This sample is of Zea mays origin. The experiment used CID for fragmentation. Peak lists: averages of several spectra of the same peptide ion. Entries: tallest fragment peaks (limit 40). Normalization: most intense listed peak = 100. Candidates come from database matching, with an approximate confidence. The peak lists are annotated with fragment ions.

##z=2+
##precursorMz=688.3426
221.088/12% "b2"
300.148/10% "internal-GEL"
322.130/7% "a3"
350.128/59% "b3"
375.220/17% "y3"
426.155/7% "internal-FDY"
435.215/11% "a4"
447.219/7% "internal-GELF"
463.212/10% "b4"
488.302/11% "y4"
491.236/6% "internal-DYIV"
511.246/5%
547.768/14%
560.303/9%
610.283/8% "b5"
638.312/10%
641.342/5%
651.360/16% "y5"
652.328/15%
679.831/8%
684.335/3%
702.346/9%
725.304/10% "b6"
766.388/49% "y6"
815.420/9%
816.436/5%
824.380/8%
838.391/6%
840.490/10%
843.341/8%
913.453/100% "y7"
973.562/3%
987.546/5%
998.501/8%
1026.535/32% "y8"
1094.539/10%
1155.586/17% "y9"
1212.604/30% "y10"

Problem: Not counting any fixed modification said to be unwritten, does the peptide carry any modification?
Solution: No, there is none to report.

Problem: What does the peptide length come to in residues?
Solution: Number of residues: 11.

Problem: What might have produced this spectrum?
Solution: YGELFDYIVEK - 0.99

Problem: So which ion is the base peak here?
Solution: m/z 913.453 corresponds to y7, i.e. the last 7 residues (FDYIVEK), charge 1+.

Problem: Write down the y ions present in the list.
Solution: y3, y4, y5, y6, y7, y8, y9 and y10.

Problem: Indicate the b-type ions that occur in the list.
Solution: b2, b3, b4, b5 and b6.

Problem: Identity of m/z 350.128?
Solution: What appears at m/z 350.128 is b3, namely the first 3 residues (YGE), charge 1+.